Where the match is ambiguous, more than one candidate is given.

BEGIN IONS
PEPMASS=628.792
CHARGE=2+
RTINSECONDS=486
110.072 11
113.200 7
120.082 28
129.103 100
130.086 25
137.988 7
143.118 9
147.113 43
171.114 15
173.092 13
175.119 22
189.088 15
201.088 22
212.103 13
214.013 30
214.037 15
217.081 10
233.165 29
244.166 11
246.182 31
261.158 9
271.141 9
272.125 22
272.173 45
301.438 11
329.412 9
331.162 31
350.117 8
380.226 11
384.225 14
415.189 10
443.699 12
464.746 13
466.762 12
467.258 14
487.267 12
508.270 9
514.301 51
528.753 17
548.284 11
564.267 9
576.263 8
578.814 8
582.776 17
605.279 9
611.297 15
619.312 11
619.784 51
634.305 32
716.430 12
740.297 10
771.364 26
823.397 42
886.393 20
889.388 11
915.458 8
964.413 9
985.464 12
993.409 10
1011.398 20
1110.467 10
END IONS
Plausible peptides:
  EAAVDHGSDEVK 0.99
Explained intensity: 42% | Backbone bonds with an ion: 8 of 11 | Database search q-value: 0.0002 | Protein match: T-complex protein 1 subunit beta (cct2, Q6PBW6) | Observed mass: 1255.569 Da
Peak annotations:
  147.11 y(1)
  246.18 y(2)
  634.31 y(6)
  771.36 y(7)
  886.39 y(8)
  443.70 y(8) 2+
  985.46 y(9)
  528.75 y(10) 2+
  564.27 y(11) 2+
  201.09 b(2)
  272.13 b(3)
  1011.40 b(10)
  1110.47 b(11)
  129.10 y(1)-H2O
  130.09 y(1)-NH3
  173.09 a(2)
  619.78 precursor-H2O 2+
  110.07 imm H

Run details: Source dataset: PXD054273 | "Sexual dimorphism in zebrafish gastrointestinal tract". This one is from Danio rerio. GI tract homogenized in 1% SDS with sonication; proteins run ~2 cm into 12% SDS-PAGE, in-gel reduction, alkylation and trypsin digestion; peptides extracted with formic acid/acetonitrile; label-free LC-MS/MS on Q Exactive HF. The sample: material: gastrointestinal tract. Peptides were produced with trypsin as the protease. Peptides were fragmented with HCD and the spectra were recorded on Q Exactive HF.